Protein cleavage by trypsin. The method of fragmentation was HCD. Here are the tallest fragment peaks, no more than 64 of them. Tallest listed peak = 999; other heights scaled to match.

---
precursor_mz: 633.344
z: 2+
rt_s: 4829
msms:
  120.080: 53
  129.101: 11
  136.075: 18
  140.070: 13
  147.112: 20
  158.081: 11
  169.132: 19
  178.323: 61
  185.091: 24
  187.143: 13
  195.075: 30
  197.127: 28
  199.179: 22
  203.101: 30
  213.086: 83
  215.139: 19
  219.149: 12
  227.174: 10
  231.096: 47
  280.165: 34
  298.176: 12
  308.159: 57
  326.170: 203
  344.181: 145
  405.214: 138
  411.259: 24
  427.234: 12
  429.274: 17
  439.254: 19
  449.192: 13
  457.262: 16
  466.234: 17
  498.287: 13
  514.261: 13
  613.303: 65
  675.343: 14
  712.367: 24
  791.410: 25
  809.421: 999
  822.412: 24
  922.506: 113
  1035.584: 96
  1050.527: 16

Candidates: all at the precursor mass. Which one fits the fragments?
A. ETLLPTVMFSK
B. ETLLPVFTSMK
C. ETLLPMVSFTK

ETLLPVFTSMK, labeled B. Matched fragment ions of the b and y series: 9 for A, 11 for B and 9 for C.

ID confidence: firm, 99%
Assigned peaks:
120.08 Imm-F
129.10 y1-H2O
147.11 y1
169.13 int PV-CO
187.14 int TL-CO
197.13 int PV
199.18 int LL-CO
203.10 a2
213.09 b2-H2O
215.14 int TL
227.17 int LL
231.10 b2
326.17 b3-H2O
344.18 b3
405.21 y7++
439.25 b4-H2O
457.26 b4
466.23 y4
613.30 y5
712.37 y6
791.41 y7-H2O
809.42 y7
922.51 y8
1035.58 y9